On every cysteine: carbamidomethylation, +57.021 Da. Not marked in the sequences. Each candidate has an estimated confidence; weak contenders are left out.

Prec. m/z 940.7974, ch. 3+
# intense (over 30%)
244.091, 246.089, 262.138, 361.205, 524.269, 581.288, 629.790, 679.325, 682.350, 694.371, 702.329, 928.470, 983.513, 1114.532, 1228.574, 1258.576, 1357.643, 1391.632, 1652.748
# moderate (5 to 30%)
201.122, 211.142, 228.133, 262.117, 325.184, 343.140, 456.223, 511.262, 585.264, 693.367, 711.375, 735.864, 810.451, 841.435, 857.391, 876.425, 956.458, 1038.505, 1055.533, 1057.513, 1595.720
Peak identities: y5 = 581.288; y11 = 1228.574; y8 = 928.470; y10 = 1114.532; b2 = 246.089; y2 = 262.138; y3 = 361.205; y15 = 1652.748; y6 = 694.371; y12 = 1391.632; y4 = 524.269; y7 = 841.435; b4 = 456.223; int. NPLW = 511.262; int. PL = 211.142; int. PLWNTV = 711.375; b9-17 = 1038.505; b7 = 857.391; int. IGG = 228.133; int. TV = 201.122; y9 = 1057.513; b8 = 956.458; int. NPL = 325.184; b9 = 1055.533; y14 = 1595.720; b3 = 343.140; int. GGF = 262.117
Peptide matches:
  MNPLWNTVVIGGFYNGESFLGYVDK [near certain]
Mods: none | Molecular formula: C132H190N30O37S | Calculated monoisotopic mass: 2819.3629 Da | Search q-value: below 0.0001 | Residues whose order the peaks leave open: M1-N2, W5-T7, G12-F13, D24-K25

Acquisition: This one is from Sparus aurata. Experimental condition: material: skin mucus; treatment: hypoxia. Proteins were cut into peptides with trypsin. Acquisition was done on Q Exactive.